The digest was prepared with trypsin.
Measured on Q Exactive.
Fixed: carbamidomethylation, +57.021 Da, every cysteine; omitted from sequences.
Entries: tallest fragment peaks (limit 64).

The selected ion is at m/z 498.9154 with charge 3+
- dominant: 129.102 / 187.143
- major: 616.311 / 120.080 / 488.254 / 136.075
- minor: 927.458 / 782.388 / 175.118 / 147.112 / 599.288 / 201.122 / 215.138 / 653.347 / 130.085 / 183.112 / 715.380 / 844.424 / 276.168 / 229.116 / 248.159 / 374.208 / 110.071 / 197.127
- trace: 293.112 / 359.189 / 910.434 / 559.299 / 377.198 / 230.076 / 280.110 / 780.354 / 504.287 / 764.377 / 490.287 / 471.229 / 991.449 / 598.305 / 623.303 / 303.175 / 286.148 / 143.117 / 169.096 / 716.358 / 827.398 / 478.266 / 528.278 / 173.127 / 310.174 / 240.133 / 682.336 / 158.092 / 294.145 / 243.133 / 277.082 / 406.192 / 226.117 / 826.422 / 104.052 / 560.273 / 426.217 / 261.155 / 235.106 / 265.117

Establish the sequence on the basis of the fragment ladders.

The precursor m/z of 498.9154 at charge 3+ translates to a neutral mass of 1493.724 Da.

Stepping through the y ions from the C-terminus, beginning from water plus a proton (19.018):
y1 175.118: +156.100 = R
y2 303.175: +128.057 = Q
y3 374.208: +71.033 = A
y4 488.254: +114.046 = N
y5 616.311: +128.057 = Q
y6 715.380: +99.069 = V
y7 844.424: +129.044 = E
y8 991.449: +147.025 = M(+15.99)
Last y ion to MH+: 503.28 = a gap (residues unknown)

b series, read from the N-terminus, starting from a proton (1.007):
b2 229.116: +228.109 = tentatively D + L/I, or E + V, or M + P, order unknown
b? 780.354: +551.238 = a gap (residues unknown)

Between the cleavages of b 229.116 and y 991.449, by the precursor mass: 275.17 = tentatively F + K, order unknown

Putting the steps together: <gap 228.109><gap 275.17>M[Oxidation]EVQNAQR. This is not a full sequence.

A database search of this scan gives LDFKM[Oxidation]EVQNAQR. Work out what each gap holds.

LD weighs 228.111, for the gap of 228.109.
FK weighs 275.163, for the gap of 275.17.
The peptide's calculated mass is 1493.730 Da.

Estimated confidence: 0.99
Assigned peaks: imm. M = 104.052; imm. F = 120.080; y1-NH3 = 158.092; y1 = 175.118; a2 = 201.122; b2 = 229.116; y2-NH3 = 286.148; y2 = 303.175; y3 = 374.208; y4-NH3 = 471.229; y4 = 488.254; y9-CH4SO 2+ = 528.278; y9 2+ = 560.273; y5-NH3 = 599.288; y5 = 616.311; y6 = 715.380; b6-CH4SO = 716.358; b6 = 780.354; y7-NH3 = 827.398; y7 = 844.424; y8-CH4SO = 927.458; y8 = 991.449